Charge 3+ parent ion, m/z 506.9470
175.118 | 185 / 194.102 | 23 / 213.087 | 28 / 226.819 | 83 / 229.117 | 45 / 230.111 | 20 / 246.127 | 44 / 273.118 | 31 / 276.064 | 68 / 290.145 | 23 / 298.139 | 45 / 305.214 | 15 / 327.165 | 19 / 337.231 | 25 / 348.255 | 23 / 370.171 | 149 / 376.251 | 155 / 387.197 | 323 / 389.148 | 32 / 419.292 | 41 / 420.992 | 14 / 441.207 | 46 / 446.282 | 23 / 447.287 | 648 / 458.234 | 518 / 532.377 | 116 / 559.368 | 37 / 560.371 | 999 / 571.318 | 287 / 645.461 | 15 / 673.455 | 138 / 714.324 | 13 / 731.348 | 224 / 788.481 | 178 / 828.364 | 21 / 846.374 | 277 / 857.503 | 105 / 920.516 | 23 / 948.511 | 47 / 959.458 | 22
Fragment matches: 175.12 (y1), 290.15 (y2), 387.20 (y3), 194.10 (y3++), 458.23 (y4), 571.32 (y5), 731.35 (y6), 846.37 (y7), 959.46 (y8), 376.25 (b1), 447.29 (b2), 560.37 (b3), 673.46 (b4), 788.48 (b5), 948.51 (b6), 273.12 (y2-NH3), 370.17 (y3-NH3), 441.21 (y4-NH3), 714.32 (y6-NH3), 828.36 (y7-H2O), 348.26 (a1), 419.29 (a2), 532.38 (a3), 645.46 (a4), 920.52 (a6), 213.09 (internal PD), 229.12 (internal ID), 276.06 (internal DC[Carbamidomethyl]), 389.15 (internal IDC[Carbamidomethyl]), 305.21 (intact tag)
Likeliest peptide: [TMTpro]-AALIDC[Carbamidomethyl]LAPDR
Posterior probability: 0.99
Other possibilities: -
Modified residues: a TMTpro tag on the N-terminus and carbamidomethylation on C6
Elemental formula: C59[13C]7H112N16[15N]2O20S
Calculated monoisotopic mass: 1517.8197 Da
Mass error: -0.3 ppm
Backbone bonds with an ion: 10 of 10
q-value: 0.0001
Order not fixed by the main ion series: none

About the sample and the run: Digestion was done with trypsin. The peptides were measured on Orbitrap Fusion Lumos.